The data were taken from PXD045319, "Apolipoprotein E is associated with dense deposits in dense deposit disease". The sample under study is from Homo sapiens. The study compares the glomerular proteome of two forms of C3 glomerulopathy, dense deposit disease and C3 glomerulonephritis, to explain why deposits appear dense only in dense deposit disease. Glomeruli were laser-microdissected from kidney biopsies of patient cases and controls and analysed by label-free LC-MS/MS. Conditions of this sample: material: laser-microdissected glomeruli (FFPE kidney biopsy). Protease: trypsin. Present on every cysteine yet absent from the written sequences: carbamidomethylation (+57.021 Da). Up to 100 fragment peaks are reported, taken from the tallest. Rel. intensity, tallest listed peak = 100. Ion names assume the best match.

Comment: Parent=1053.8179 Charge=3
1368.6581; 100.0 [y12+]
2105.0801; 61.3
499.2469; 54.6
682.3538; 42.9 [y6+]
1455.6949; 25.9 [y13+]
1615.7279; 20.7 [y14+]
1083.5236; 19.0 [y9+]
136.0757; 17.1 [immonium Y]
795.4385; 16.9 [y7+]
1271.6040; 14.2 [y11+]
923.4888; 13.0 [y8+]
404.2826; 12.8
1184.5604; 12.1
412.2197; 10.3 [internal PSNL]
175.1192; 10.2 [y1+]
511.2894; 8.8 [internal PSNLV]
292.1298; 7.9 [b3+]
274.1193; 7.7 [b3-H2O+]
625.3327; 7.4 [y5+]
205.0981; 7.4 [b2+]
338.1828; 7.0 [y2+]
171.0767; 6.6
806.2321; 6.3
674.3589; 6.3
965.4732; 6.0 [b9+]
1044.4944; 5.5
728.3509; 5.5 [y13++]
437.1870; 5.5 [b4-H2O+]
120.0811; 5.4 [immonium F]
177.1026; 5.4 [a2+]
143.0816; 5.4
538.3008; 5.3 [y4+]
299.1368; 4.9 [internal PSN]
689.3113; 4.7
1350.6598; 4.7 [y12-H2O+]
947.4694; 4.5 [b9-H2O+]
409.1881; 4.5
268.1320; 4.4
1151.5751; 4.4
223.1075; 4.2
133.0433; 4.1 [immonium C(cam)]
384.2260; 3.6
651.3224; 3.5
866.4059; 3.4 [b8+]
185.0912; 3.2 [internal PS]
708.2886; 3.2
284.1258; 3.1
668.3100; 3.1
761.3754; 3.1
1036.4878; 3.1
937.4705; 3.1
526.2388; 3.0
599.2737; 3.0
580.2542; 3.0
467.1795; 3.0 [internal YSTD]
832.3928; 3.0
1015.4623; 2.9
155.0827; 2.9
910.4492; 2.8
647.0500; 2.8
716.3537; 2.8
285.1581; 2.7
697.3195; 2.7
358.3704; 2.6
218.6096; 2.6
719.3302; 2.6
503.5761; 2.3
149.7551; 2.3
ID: GFSYPSNLVYSTDLCSPSTCQLGSSLYR
Certainty: confident, 99%
PTMs: only the fixed ones
Elemental formula: C137H207N35O47S2
Calculated mass: 3158.4325 Da
Precursor mass error: -0.2 ppm
Share of listed intensity explained: 60%
Bond coverage: 16 of 27
From protein: Keratin-associated protein 13-2 (KRTAP13-2, Q52LG2)
Protein's organism: Homo sapiens
Precursor neutral mass: 3158.432 Da
Order not fixed by the main ion series: G1-F2, Y4-L8, Y10-L14, S18-T19, S25-L26